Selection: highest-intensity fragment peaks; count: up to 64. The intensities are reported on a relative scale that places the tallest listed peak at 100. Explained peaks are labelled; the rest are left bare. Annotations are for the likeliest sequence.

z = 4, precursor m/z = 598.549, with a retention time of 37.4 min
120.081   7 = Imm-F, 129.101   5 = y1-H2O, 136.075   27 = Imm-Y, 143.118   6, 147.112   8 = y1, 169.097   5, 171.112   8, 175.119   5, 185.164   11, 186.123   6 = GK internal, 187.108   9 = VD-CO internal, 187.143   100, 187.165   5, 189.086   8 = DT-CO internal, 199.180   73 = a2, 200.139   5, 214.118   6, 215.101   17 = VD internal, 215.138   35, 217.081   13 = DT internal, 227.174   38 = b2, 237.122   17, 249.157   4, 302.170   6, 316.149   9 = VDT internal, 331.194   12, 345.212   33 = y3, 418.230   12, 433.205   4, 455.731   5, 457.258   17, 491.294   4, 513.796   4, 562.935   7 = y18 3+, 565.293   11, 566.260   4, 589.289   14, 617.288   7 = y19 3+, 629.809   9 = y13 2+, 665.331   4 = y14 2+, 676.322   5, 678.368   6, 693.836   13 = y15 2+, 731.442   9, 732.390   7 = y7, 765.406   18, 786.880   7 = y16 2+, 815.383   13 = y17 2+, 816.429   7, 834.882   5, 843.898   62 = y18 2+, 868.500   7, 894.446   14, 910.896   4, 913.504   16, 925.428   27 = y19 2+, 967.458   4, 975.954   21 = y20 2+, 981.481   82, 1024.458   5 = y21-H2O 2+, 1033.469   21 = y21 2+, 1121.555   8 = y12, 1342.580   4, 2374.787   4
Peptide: IIVDTYGGWGAHGGGAFSGKDPTK
Probability correct: 0.99
Molecular formula: C108H159N29O33; Monoisotopic mass: 2390.1655 Da; Cleavages seen: 14 of 23; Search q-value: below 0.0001

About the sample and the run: Sample from Caenorhabditis elegans. Experimental condition: material: embryos; treatment: heat stress (26 °C); extract: GFP-Trap immunoprecipitation. Enzyme used for proteolysis: trypsin. Instrument used: Orbitrap Exploris 480. Fragmentation used: HCD.